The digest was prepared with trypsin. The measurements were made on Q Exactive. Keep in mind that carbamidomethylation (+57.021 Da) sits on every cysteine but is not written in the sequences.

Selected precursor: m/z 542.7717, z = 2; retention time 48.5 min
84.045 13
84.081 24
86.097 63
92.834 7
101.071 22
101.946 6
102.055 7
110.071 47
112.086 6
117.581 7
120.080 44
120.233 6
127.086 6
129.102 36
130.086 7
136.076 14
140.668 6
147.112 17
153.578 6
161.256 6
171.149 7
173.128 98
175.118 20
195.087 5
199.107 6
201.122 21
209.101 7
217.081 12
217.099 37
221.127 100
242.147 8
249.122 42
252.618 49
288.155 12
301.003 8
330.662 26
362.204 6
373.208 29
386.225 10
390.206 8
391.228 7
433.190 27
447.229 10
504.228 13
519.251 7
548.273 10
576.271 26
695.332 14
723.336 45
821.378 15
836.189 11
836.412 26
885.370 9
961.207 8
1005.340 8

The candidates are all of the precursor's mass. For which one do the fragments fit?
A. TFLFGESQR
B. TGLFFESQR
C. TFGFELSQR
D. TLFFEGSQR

Best fit: A
Looking at matched b and y ions, we get 9 for A, 4 for B, 5 for C and 7 for D.

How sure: confident, 99%
Peak assignments: 84.045 -> imm. E-H2O, 86.097 -> imm. L/I, 101.071 -> imm. Q, 102.055 -> imm. E, 112.086 -> imm. R-NH3, 120.080 -> imm. F, 175.118 -> y1, 221.127 -> a2, 249.122 -> b2, 362.204 -> b3, 390.206 -> y3, 519.251 -> y4, 548.273 -> b5-H2O, 576.271 -> y5, 695.332 -> b6, 723.336 -> y6, 836.412 -> y7